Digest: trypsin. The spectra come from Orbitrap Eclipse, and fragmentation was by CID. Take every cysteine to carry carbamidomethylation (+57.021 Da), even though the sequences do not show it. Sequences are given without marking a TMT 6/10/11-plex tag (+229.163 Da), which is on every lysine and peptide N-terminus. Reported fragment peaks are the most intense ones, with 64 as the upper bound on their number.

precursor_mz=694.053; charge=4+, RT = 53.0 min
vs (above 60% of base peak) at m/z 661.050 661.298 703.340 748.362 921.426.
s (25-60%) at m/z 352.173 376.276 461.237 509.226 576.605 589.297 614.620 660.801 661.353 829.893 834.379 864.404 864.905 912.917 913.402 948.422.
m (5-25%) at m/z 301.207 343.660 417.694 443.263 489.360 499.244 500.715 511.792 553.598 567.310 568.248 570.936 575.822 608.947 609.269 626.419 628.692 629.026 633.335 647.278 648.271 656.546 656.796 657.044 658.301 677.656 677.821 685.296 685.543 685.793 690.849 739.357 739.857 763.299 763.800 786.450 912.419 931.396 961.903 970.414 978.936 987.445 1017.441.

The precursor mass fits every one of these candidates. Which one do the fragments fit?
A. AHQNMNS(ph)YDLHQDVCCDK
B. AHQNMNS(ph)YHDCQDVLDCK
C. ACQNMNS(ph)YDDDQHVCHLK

ACQNMNS(ph)YDDDQHVCHLK, listed as C.

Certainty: 99%
Peak assignments:
376.276: y1
489.360: y2
626.419: y3
786.450: y4
443.263: y5++
511.792: y6++
575.822: y7++
633.335: y8++
690.849: y9++
748.362: y10++
499.244: y10+++
829.893: y11++
553.598: y11+++
609.269: y12+++
970.414: y13++
647.278: y13+++
301.207: b1
461.237: b2
589.297: b3
703.340: b4
834.379: b5
948.422: b6
567.310: y7-NH3++
739.357: y10-H2O++
864.404: y12-H3PO4++
921.426: y13-H3PO4++
961.903: y13-NH3++
931.396: b6-NH3
1017.441: b7-H3PO4
739.857: y10-H2O++ isotope
864.905: y12-H3PO4++ isotope